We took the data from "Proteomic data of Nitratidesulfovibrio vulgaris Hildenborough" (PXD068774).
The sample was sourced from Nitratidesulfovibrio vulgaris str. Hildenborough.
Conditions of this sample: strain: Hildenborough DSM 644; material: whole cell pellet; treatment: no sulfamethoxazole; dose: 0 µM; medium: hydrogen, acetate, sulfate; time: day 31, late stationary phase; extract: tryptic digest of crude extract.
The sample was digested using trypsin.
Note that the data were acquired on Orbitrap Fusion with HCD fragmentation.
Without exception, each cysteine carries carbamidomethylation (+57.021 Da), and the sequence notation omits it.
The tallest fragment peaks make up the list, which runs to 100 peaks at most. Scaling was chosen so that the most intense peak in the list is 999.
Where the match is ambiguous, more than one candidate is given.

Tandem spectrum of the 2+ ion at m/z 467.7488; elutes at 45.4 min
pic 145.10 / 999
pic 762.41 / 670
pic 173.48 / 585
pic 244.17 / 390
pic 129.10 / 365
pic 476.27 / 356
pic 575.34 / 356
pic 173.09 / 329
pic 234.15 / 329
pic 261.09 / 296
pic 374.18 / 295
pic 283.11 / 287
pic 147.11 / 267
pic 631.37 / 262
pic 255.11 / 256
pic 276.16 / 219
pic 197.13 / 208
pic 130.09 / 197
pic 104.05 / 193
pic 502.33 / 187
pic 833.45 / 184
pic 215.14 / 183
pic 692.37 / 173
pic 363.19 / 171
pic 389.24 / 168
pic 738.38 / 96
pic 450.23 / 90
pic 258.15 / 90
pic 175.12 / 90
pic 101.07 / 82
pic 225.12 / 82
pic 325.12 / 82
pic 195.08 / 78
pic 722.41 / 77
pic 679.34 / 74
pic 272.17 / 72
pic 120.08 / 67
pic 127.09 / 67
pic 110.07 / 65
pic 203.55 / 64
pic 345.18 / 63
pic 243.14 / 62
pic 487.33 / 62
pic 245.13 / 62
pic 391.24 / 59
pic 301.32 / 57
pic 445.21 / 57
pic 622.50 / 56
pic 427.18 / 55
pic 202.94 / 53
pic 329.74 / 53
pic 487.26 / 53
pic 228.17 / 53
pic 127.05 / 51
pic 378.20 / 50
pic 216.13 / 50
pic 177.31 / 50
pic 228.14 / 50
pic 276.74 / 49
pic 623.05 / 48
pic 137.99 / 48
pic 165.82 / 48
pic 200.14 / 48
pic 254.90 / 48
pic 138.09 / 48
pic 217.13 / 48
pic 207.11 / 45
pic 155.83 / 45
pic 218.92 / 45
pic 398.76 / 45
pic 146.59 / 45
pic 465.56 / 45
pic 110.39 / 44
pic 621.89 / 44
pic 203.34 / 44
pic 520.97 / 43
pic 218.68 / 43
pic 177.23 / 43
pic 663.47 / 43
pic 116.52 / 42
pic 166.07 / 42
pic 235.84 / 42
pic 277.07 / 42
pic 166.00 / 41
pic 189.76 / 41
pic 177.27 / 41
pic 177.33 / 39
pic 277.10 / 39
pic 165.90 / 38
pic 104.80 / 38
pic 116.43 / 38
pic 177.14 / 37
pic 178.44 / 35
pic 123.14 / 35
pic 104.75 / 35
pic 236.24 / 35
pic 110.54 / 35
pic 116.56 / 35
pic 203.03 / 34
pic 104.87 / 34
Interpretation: TAMELLEK - 0.99
Mass error: -1.1 ppm | Backbone bonds with an ion: 7 of 7 | Organism: Nitratidesulfovibrio vulgaris | Residues whose order the peaks leave open: none
Fragment annotation: 147.11 y1, 276.16 y2, 389.24 y3, 502.33 y4, 631.37 y5, 762.41 y6, 833.45 y7, 173.09 b2, 129.10 y1-H2O, 130.09 y1-NH3, 258.15 y2-H2O, 145.10 a2, 374.18 int. MEL, 445.21 int. AMEL, 487.26 int. MELL, 104.05 imm. M
Apparently also in the isolation window: NPFVLESK (2+), giving 234.15 y2, 363.19 y3, 476.27 y4, 575.34 y5, 722.41 y6